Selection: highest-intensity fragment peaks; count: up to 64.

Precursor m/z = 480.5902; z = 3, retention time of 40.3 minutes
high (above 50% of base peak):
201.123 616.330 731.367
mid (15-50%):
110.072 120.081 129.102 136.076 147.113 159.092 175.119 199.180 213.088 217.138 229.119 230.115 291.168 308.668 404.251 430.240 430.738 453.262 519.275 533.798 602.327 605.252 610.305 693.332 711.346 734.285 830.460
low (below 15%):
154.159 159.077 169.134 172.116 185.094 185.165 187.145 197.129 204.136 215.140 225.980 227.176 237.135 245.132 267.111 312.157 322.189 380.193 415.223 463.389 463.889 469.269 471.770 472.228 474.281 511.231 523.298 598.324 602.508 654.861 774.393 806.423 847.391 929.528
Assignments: 147.113 -> y1 | 204.136 -> y2 | 291.168 -> y3 | 404.251 -> y4 | 519.275 -> y5 | 616.330 -> y6 | 308.668 -> y6 2+ | 830.460 -> y8 | 929.528 -> y9 | 533.798 -> y10 2+ | 598.324 -> y11 2+ | 654.861 -> y12 2+ | 245.132 -> b2 | 511.231 -> b4 | 610.305 -> b5 | 711.346 -> b6 | 129.102 -> y1-H2O | 693.332 -> b6-H2O | 806.423 -> b7-H2O | 217.138 -> a2 | 380.193 -> int LEH | 110.072 -> Imm-H
Possible peptides: {"MLEHVTLPDISGK": "confident, 99%"}
PTMs: none
Molecular formula: C63H106N16O20S
Monoisotopic mass: 1438.7490 Da
Cleavages seen: 12 of 12

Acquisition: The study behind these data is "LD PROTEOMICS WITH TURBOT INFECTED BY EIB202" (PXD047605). Origin (species): Scophthalmus maximus. Experimental condition: material: liver lipid droplets; time: 48 hours post-injection; treatment: PBS injection (control). Protease: trypsin. Fragment spectra were generated by HCD and measured on Q Exactive HF.